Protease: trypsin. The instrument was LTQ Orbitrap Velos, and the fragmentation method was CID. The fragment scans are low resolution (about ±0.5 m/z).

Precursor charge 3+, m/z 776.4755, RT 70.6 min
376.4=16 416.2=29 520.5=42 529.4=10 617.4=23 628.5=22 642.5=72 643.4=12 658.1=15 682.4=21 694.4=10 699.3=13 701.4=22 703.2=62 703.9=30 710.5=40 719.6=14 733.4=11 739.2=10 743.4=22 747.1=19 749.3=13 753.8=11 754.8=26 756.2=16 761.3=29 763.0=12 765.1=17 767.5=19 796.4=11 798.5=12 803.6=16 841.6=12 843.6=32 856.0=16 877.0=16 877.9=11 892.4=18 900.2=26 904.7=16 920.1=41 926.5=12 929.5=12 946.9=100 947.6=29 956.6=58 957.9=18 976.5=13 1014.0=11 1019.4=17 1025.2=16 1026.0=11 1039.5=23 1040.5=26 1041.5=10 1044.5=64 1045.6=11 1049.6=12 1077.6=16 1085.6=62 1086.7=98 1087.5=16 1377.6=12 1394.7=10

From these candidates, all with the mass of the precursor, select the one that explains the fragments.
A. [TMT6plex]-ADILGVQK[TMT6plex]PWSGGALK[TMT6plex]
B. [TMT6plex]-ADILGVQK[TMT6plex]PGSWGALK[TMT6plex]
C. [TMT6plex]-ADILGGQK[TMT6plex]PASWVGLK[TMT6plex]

B
Count the b and y ions that match: 20 for A, 22 for B and 15 for C.

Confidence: almost certain
Marked peaks:
376.4	y1
416.2	b2
529.4	b3
617.4	y4
642.5	b4 or b8 2+
699.3	b5
701.4	y9 2+
710.5	b10-H2O 2+
719.6	b10 2+
763.0	b11 2+
798.5	b6
803.6	y5
843.6	y12 2+
856.0	b12 2+
900.2	y13 2+
920.1	b14 2+
926.5	b7
929.5	y7-H2O
947.6	y7
956.6	y14 2+
976.5	b15 2+
1014.0	y15 2+
1044.5	y8
1045.6	y8 isotope